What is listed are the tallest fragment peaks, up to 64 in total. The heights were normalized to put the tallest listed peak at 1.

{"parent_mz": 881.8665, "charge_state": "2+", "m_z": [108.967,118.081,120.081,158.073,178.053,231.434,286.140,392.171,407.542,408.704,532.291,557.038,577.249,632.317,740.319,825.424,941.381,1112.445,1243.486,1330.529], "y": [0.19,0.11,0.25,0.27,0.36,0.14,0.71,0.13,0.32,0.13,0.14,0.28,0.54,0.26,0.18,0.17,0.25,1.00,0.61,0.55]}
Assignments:
392.17	y3
577.25	y5
740.32	y6
941.38	y8
1112.45	y10
1330.53	y12
286.14	b3
1243.49	b12
120.08	immonium F
Best match: EGVFSMGNNSYGQC(cam)GR
Certainty: almost certain
Elemental formula: C71H107N23O26S2
Calculated mass: 1761.7199 Da
Protein match: RCC1-like G exchanging factor-like protein (RCC1L, Q96I51)
Measured neutral mass: 1761.718 Da
Order taken from the database: E1-V3, S5-M6, G7-N8, N9-S10, C14-R16

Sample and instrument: Organism of origin: Homo sapiens. Sample conditions: strain: HEK293; material: nuclear extract; extract: biotinylated RNA oligonucleotide pull-down. The enzyme used for digestion was trypsin. Acquisition instrument: Q Exactive. These are deconvoluted peaks, so an ion of higher charge, the precursor included, can appear at its 1+ m/z.